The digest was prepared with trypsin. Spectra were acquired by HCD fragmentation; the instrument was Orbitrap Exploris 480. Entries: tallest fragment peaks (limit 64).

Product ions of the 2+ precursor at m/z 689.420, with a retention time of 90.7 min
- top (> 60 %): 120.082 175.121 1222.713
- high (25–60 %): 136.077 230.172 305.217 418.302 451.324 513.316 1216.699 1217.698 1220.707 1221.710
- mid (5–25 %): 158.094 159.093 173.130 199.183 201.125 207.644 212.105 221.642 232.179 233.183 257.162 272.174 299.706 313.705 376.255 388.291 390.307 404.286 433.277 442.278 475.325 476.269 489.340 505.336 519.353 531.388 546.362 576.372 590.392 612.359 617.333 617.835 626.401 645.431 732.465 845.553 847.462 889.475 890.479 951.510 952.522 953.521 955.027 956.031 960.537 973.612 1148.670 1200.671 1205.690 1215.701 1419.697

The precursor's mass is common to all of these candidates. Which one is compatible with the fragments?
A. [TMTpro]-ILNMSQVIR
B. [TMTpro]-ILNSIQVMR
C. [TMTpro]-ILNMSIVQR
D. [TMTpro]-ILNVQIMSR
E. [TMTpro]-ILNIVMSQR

Answer: B
Matching b and y ions: 6 for A, 9 for B, 6 for C, 6 for D and 6 for E.

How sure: confident
Ions assigned: y1 175.12, cleaved tag 305.22, b1 418.30, y1-NH3 158.09, y8 960.54, a1 390.31, b2 531.39, b4 732.47, b3 645.43, b6 973.61, b5 845.55, y7 847.46